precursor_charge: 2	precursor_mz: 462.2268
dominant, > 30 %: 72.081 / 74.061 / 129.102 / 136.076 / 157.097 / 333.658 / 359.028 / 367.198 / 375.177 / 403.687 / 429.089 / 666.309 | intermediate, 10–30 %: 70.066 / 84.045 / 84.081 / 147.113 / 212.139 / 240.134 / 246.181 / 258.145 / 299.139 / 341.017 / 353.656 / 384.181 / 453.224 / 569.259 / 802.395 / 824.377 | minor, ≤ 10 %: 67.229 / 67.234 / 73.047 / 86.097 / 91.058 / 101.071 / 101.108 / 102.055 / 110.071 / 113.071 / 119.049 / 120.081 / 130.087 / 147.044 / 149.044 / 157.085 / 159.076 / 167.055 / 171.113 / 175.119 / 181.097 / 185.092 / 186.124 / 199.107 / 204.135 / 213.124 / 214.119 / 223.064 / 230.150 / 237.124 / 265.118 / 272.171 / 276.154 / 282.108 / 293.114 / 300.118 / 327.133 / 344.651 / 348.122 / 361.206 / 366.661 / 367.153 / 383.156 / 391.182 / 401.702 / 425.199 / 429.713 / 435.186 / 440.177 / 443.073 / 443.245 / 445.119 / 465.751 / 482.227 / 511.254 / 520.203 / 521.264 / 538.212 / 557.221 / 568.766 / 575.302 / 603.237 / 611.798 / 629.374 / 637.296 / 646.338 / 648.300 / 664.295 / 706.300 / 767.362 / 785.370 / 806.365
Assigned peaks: [(147.113, "y1 +K"), (204.135, "y2 +G"), (367.198, "y3 +Y"), (482.227, "y4 +D"), (569.259, "y5 +S"), (666.309, "y6 +P"), (333.658, "y6 2+"), (767.362, "y7 +T"), (384.181, "y7 2+"), (824.377, "y8 +G"), (157.097, "b2 +VG"), (258.145, "b3 +T"), (130.087, "y1-NH3"), (186.124, "y2-H2O"), (648.300, "y6-H2O"), (375.177, "y7-H2O 2+"), (806.365, "y8-H2O"), (403.687, "y8-H2O 2+"), (240.134, "b3-H2O"), (129.102, "a2"), (230.150, "a3"), (453.224, "precursor-H2O 2+"), (159.076, "int(GT)"), (171.113, "int(TP-CO)"), (181.097, "int(TP-H2O)"), (185.092, "int(PS)"), (199.107, "int(TP)"), (282.108, "int(PSD-H2O)"), (300.118, "int(PSD)"), (520.203, "int(PSDYG)"), (70.066, "imm. P"), (72.081, "imm. V"), (74.061, "imm. T"), (84.081, "imm. K-NH3"), (101.108, "imm. K"), (136.076, "imm. Y")]
Peptide: VGTPSDYGK - 0.99
Explained intensity: 64%
Source protein: Malectin domain-containing protein (NEZAVI_LOCUS12477, A0A9P0MUJ1)
Order not fixed by the main ion series: none

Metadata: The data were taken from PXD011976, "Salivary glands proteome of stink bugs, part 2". Organism(s): Nezara viridula. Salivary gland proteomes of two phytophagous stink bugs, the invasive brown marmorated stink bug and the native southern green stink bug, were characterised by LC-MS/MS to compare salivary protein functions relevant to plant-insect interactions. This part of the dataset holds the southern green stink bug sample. Recorded for this sample: material: salivary glands; sex and stage: mature female; extract: soluble protein extract, trypsin digest. For digestion, trypsin was used. Instrument = Q Exactive Plus.